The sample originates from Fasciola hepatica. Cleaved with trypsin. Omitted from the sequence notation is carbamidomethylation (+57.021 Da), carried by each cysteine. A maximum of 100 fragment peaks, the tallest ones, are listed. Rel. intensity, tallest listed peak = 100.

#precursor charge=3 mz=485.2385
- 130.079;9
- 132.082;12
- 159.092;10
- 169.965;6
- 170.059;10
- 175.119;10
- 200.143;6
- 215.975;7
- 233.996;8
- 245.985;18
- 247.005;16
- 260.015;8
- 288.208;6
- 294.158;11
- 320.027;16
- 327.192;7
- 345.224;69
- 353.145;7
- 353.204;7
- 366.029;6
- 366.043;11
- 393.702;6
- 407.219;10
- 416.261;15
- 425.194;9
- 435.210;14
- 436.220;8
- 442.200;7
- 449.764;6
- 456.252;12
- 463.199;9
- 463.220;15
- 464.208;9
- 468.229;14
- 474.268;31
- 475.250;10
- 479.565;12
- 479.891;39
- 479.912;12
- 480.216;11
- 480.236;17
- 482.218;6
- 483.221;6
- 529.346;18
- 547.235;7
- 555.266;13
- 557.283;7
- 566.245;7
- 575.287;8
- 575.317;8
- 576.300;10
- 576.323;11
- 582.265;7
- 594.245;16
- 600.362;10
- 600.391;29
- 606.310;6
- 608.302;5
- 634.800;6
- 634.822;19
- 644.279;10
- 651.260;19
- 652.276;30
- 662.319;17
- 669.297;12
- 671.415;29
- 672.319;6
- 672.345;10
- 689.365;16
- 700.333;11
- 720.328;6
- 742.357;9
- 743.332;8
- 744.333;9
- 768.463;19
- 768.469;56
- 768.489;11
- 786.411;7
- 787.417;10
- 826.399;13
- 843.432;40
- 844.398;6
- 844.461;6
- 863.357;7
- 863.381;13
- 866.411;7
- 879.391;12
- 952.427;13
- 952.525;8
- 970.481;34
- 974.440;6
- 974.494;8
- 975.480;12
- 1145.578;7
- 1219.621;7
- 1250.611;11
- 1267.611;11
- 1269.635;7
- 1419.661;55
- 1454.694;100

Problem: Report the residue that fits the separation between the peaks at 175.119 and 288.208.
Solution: Subtraction gives 113.089, which matches the residue mass of leucine or isoleucine (L/I) (113.084).

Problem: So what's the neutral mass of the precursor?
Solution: In daltons, 1452.694, from (m/z − 1.00728) × 3.

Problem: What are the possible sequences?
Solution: WGVHMGPNTEGLR (confidence 99%)

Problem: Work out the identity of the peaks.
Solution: 159.092 W immonium, 175.119 y1, 288.208 y2, 294.158 internal GVH, 345.224 y3, 393.702 y7 2+, 425.194 internal GVHM, 456.252 y4-H2O, 474.268 y4, 479.565 parent-NH3 3+, 480.236 b4, 482.218 b9-NH3 2+, 575.317 y5, 689.365 y6, 786.411 y7, 826.399 y8-NH3, 843.432 y8, 879.391 b8, 1250.611 y12-NH3, 1267.611 y12